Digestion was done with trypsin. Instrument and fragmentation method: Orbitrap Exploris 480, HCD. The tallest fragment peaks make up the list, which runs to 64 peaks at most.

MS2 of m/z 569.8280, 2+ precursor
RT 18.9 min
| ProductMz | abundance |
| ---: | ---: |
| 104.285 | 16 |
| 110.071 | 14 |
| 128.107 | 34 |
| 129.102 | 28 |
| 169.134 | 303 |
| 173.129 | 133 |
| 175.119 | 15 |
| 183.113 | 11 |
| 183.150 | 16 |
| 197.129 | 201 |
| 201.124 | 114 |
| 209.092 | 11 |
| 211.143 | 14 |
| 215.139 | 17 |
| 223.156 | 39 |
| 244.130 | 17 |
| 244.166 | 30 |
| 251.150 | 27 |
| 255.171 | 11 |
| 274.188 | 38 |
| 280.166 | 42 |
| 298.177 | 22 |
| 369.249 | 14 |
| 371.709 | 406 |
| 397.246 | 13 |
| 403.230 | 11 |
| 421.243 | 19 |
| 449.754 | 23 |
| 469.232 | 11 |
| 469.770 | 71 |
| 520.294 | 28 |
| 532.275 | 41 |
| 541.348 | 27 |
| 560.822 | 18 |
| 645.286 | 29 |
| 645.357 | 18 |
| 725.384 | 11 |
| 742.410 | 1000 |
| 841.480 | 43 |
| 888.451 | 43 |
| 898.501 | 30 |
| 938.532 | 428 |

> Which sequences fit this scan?
* VTPVPLEEVR | 99%

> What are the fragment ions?
internal PV-CO at 169.134 | a2 at 173.129 | y1 at 175.119 | b2-H2O at 183.113 | internal PL-CO at 183.150 | internal PV at 197.129 | b2 at 201.124 | internal PL at 211.143 | y2 at 274.188 | b3-H2O at 280.166 | b3 at 298.177 | a4 at 369.249 | y6++ at 371.709 | b4 at 397.246 | y3 at 403.230 | y7++ at 421.243 | internal PLEE at 469.232 | y8++ at 469.770 | y9++ at 520.294 | y4 at 532.275 | prec-H2O++ at 560.822 | y5 at 645.357 | y6-NH3 at 725.384 | y6 at 742.410 | y7 at 841.480 | y8 at 938.532

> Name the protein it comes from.
Tyrosine--tRNA ligase (tyrS, A0A1M5BXM4, Desulfofundulus australicus), residues 267 to 276.

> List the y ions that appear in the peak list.
y1, y2, y3, y4, y5, y6, y7, y8 and y9.

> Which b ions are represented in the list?
b2, b3 and b4.

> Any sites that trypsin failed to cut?
None were missed.